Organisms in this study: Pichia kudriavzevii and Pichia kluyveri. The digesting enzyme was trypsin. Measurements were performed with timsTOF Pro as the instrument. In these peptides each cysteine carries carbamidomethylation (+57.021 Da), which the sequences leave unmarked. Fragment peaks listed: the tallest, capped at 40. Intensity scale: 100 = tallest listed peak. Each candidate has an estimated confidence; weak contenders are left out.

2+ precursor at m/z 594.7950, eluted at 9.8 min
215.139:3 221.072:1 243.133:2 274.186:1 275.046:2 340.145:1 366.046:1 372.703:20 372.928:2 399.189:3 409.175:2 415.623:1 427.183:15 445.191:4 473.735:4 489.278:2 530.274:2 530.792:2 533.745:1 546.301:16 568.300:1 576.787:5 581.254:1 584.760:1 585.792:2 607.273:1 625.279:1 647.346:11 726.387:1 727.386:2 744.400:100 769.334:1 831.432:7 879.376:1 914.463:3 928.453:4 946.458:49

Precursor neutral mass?
1187.575 Da, which is the difference m/z − 1.00728 multiplied by 2.

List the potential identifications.
EIN[+0.9840]SPTGSQVR
Match probability: 0.99

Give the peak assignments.
274.186,y2
489.278,y4
546.301,y5
647.346,y6
744.400,y7
372.703,y7(2+)
831.432,y8
946.458,y9
473.735,y9(2+)
530.274,y10(2+)
243.133,b2
445.191,b4
726.387,y7-H2O
928.453,y9-H2O
340.145,b3-H2O
427.183,b4-H2O
625.279,b6-H2O
769.334,b8-H2O
215.139,a2
585.792,precursor-H2O(2+)